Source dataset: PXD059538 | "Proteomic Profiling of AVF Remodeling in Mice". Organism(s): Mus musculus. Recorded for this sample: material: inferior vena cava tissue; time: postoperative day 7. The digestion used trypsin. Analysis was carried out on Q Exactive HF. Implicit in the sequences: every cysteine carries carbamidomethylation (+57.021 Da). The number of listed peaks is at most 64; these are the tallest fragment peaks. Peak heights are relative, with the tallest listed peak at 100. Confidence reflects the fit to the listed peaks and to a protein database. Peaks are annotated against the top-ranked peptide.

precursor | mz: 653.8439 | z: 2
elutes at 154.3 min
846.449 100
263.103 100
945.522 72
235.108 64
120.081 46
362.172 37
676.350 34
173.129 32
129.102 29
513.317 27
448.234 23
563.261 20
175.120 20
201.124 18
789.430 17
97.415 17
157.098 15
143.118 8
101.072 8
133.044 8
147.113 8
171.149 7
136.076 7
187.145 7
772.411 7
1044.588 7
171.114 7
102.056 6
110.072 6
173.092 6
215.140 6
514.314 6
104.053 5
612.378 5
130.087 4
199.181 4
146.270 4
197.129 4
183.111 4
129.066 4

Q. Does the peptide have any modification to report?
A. Modifications to report: none.

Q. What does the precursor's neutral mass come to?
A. A neutral mass of 1305.673 Da follows from (m/z − 1.00728) × 2.

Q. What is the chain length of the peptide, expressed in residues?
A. 11 residues.

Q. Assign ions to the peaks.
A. 175.120 -> y1 +R | 448.234 -> y3 +LC | 563.261 -> y4 +D | 676.350 -> y5 +L | 789.430 -> y6 +L | 846.449 -> y7 +G | 945.522 -> y8 +V | 1044.588 -> y9 +V | 263.103 -> b2 +DF | 362.172 -> b3 +V | 772.411 -> y6-NH3 | 235.108 -> a2 | 129.102 -> internal VG-CO | 143.118 -> internal GL-CO | 157.098 -> internal VG | 171.114 -> internal GL | 120.081 -> imm. F | 133.044 -> imm. C(cam)

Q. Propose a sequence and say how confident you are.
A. DFVVGLLDLCR
P(correct): 0.99

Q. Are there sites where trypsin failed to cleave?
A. No.

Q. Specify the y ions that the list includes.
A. y1, y3, y4, y5, y6, y7, y8 and y9.